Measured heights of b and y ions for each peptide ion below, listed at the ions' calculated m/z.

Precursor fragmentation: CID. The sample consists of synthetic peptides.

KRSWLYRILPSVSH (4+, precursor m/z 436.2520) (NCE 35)
124.750 1 b3(3+)
143.105 1 b2(2+)
156.077 42 y1
171.592 1 y3(2+)
186.621 1 b3(2+)
215.108 1 y4(2+)
224.471 1 b5(3+)
243.109 27 y2
263.635 82 y5(2+)
279.661 3 b4(2+)
285.203 2 b2
303.515 2 y8(3+)
320.177 3 y6(2+)
330.859 6 b7(3+)
336.203 10 b5(2+)
342.177 24 y3
368.554 12 b8(3+)
372.235 3 b3
395.564 2 y10(3+)
406.249 86 b9(3+)
417.735 9 b6(2+)
429.209 69 y4
454.769 8 y8(2+)
467.610 19 b11(3+)
486.602 2 y12(3+)
495.785 8 b7(2+)
500.633 2 b12(3+)
526.262 100 y5
529.644 32 b13(3+)
536.301 100 y9(2+)
538.635 28 y13(3+)
552.327 15 b8(2+)
558.315 3 b4
592.843 33 y10(2+)
608.869 51 b9(2+)
639.346 1 y6
657.396 1 b10(2+)
671.399 1 b5
685.883 4 y11(2+)
700.912 23 b11(2+)
729.399 3 y12(2+)
750.446 34 b12(2+)
752.430 2 y7
793.962 1 b13(2+)
807.449 1 y13(2+)
908.531 1 y8
1071.595 1 y9

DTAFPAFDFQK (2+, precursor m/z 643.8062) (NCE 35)
217.082 1 b2
275.171 1 y2
288.119 13 b3
378.190 1 y6(2+)
422.240 1 y3
426.716 6 y7(2+)
435.187 28 b4
500.250 9 y8(2+)
532.240 1 b5
535.769 3 y9(2+)
537.267 5 y4
586.293 1 y10(2+)
603.277 1 b6
684.335 2 y5
750.346 3 b7
755.372 2 y6
852.425 100 y7
865.373 1 b8
999.493 11 y8
1012.441 1 b9
1070.531 5 y9
1140.500 2 b10

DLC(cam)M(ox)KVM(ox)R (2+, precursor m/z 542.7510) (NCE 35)
175.119 4 y1
229.118 4 b2
275.163 1 y4(2+)
322.154 7 y2
348.680 1 y5(2+)
382.177 1 b6(2+)
389.149 8 b3
421.223 18 y3
428.696 44 y6(2+)
455.695 1 b7(2+)
485.238 100 y7(2+)
536.184 1 b4
549.318 5 y4
664.279 2 b5
696.353 12 y5
763.348 6 b6
856.384 9 y6
910.383 6 b7

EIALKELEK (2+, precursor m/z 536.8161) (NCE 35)
243.134 14 b2
276.155 7 y2
278.179 1 b5(2+)
314.171 13 b3
323.692 1 y5(2+)
380.234 8 y6(2+)
389.239 21 y3
399.242 4 b7(2+)
415.753 74 y7(2+)
427.255 6 b4
472.295 48 y8(2+)
518.282 36 y4
555.350 4 b5
646.377 55 y5
684.393 18 b6
759.461 32 y6
797.477 7 b7
830.498 100 y7
926.519 21 b8
943.582 1 y8

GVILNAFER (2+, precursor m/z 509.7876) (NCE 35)
157.097 4 b2
175.119 7 y1
261.637 1 y4(2+)
270.181 45 b3
304.162 13 y2
375.201 1 y6(2+)
383.265 34 b4
431.743 95 y7(2+)
451.230 34 y3
481.277 2 y8(2+)
497.308 11 b5
522.267 24 y4
568.345 13 b6
636.310 100 y5
715.414 3 b7
749.394 74 y6
844.456 8 b8
862.478 30 y7

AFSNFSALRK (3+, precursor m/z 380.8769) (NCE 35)
147.113 2 y1
152.111 1 y2(2+)
208.653 1 y3(2+)
219.113 74 b2
244.171 2 y4(2+)
287.687 2 y5(2+)
303.214 1 y2
306.145 2 b3
361.221 4 y6(2+)
416.298 3 y3
418.243 8 y7(2+)
420.188 1 b4
487.335 4 y4
497.759 1 b9(2+)
535.293 100 y9(2+)
567.256 1 b5
574.367 2 y5
721.436 1 y6
725.325 1 b7
835.478 1 y7

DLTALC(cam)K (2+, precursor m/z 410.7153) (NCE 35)
147.113 4 y1
229.118 33 b2
246.136 1 y4(2+)
296.660 3 y5(2+)
307.143 6 y2
330.166 14 b3
353.202 2 y6(2+)
420.228 17 y3
491.265 30 y4
514.287 4 b5
592.312 100 y5
674.318 7 b6
705.396 1 y6

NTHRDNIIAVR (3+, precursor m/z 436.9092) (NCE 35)
173.116 1 y3(2+)
175.119 6 y1
177.082 1 b3(2+)
216.098 9 b2
229.658 7 y4(2+)
255.133 2 b4(2+)
274.187 6 y2
286.200 2 y5(2+)
312.646 8 b5(2+)
343.221 1 y6(2+)
345.224 56 y3
353.157 2 b3
369.668 30 b6(2+)
426.210 65 b7(2+)
458.309 86 y4
478.785 21 y8(2+)
482.752 20 b8(2+)
518.270 8 b9(2+)
547.315 100 y9(2+)
567.804 2 b10(2+)
571.393 9 y5
597.839 12 y10(2+)
624.285 1 b5
685.436 8 y6
738.328 4 b6
800.462 2 y7
851.412 4 b7
956.564 1 y8
964.496 1 b8
1035.533 1 b9

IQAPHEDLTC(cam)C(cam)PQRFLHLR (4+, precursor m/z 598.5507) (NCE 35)
180.120 1 y4(3+)
229.143 1 y5(3+)
242.150 9 b2
274.153 1 b5(2+)
281.177 1 y6(3+)
288.203 1 y2
313.187 2 b3
323.863 1 y7(3+)
338.674 3 b6(2+)
343.211 1 y5(2+)
356.214 1 y8(3+)
396.188 2 b7(2+)
410.240 1 b4
425.262 1 y3
452.730 1 b8(2+)
462.901 1 y10(3+)
485.291 1 y7(2+)
496.583 1 y11(3+)
503.254 1 b9(2+)
533.817 6 y8(2+)
534.278 6 y12(3+)
547.299 2 b5
569.596 1 b14(3+)
572.620 1 y13(3+)
583.269 1 b10(2+)
613.832 3 y9(2+)
615.635 1 y14(3+)
618.619 1 b15(3+)
656.314 1 b16(3+)
661.321 59 y15(3+)
663.284 2 b11(2+)
676.341 1 b6
685.414 1 y5
693.672 34 y16(3+)
693.848 34 y10(2+)
702.000 1 b17(3+)
711.811 9 b12(2+)
717.351 100 y17(3+)
739.695 1 b18(3+)
744.372 6 y11(2+)
760.037 32 y18(3+)
791.368 1 b7
800.914 6 y12(2+)
841.516 1 y6
858.427 6 y13(2+)
904.452 1 b8
922.948 6 y14(2+)
927.425 1 b15(2+)
969.574 1 y7
991.478 1 y15(2+)
1005.500 1 b9
1040.004 1 y16(2+)
1052.496 1 b17(2+)

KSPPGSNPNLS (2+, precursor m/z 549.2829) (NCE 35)
216.134 5 b2
219.134 2 y2
234.134 1 b5(2+)
313.187 1 b3
333.177 1 y3
383.198 1 b8(2+)
410.240 1 b4
430.230 15 y4
440.220 5 b9(2+)
467.261 1 b5
496.762 100 b10(2+)
554.293 1 b6
631.305 1 y6
668.336 16 b7
688.326 2 y7
765.389 1 b8
785.379 4 y8
879.432 8 b9
882.432 19 y9
969.464 1 y10
992.516 1 b10

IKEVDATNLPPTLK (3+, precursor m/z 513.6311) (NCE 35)
147.113 1 y1
181.126 1 y3(2+)
186.118 1 b3(2+)
242.186 2 b2
260.197 1 y2
278.179 10 y5(2+)
293.166 1 b5(2+)
328.684 1 b6(2+)
334.721 3 y6(2+)
361.245 1 y3
371.229 1 b3
379.208 6 b7(2+)
391.742 7 y7(2+)
436.230 14 b8(2+)
442.266 5 y8(2+)
458.297 8 y4
470.297 12 b4
492.772 100 b9(2+)
535.298 2 y10(2+)
541.298 1 b10(2+)
555.350 94 y5
584.832 1 y11(2+)
585.324 3 b5
589.824 2 b11(2+)
640.348 28 b12(2+)
649.354 1 y12(2+)
656.361 9 b6
668.434 11 y6
696.890 8 b13(2+)
713.401 3 y13(2+)
757.409 6 b7
782.477 8 y7
871.452 12 b8
883.525 1 y8
954.562 1 y9
984.536 4 b9
1069.589 1 y10
1279.689 1 b12

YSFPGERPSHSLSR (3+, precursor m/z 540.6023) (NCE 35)
175.119 1 y1
188.121 1 y3(2+)
231.637 1 y4(2+)
251.103 4 b2
262.151 1 y2
300.167 1 y5(2+)
343.683 1 y6(2+)
375.235 1 y3
392.209 1 y7(2+)
398.171 1 b3
419.198 1 b7(2+)
462.267 1 y4
467.725 1 b8(2+)
470.260 3 y8(2+)
495.224 1 b4
511.241 1 b9(2+)
534.781 3 y9(2+)
552.245 1 b5
563.292 3 y10(2+)
579.770 1 b10(2+)
599.326 1 y5
611.818 100 y11(2+)
623.286 1 b11(2+)
681.288 1 b6
685.352 29 y12(2+)
686.358 6 y6
723.344 1 b13(2+)
728.868 14 y13(2+)
783.411 1 y7
837.389 1 b7
934.442 1 b8
939.512 1 y8
1021.474 1 b9

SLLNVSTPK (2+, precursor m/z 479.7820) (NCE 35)
147.113 1 y1
201.123 36 b2
244.166 15 y2
266.160 1 y5(2+)
314.207 13 b3
323.182 1 y6(2+)
345.213 34 y3
379.724 24 y7(2+)
428.250 7 b4
432.245 30 y4
436.266 5 y8(2+)
527.319 14 b5
531.314 13 y5
614.351 16 b6
645.357 44 y6
715.398 7 b7
758.441 100 y7
812.451 1 b8
871.525 1 y8